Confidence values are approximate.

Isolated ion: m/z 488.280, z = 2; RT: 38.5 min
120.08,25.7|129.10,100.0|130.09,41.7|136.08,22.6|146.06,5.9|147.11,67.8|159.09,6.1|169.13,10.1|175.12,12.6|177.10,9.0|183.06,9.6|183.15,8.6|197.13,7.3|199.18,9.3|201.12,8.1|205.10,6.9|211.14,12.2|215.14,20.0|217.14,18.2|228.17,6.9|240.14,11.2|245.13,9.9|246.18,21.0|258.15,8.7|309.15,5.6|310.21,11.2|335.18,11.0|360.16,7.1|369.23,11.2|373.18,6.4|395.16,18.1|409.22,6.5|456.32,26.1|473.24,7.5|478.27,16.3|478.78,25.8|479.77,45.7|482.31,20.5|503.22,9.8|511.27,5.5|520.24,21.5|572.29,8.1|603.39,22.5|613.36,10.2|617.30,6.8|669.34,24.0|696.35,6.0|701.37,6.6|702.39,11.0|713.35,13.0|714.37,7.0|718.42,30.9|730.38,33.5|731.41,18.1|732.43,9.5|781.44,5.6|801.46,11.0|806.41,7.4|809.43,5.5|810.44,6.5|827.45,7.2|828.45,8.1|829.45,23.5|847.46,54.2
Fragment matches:
m/z 120.08: imm. F
m/z 129.10: y1-18
m/z 130.09: y1-17
m/z 147.11: y1
m/z 183.15: internal PL-28
m/z 211.14: internal PL
m/z 228.17: y2-18
m/z 240.14: b2-18
m/z 246.18: y2
m/z 258.15: b2
m/z 309.15: b5^2+
m/z 310.21: internal PLV
m/z 360.16: internal DFP
m/z 373.18: b3
m/z 456.32: y4
m/z 473.24: internal DFPL
m/z 479.77: parent-17^2+
m/z 503.22: b4-17
m/z 520.24: b4
m/z 603.39: y5
m/z 617.30: b5
m/z 702.39: a6
m/z 713.35: b6-17
m/z 718.42: y6
m/z 730.38: b6
m/z 801.46: a7
m/z 829.45: b7
m/z 847.46: y7
Call: KQ(+0.98)DFPLVK, probability 99%
Elemental formula: C46H74N10O13
Monoisotopic mass: 974.5437 Da
Matched intensity: 62%
Backbone bonds with an ion: 7 of 7
Precursor neutral mass: 974.545 Da

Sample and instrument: The sample was sourced from Homo sapiens. The digesting enzyme was trypsin. Fragmentation was carried out by HCD.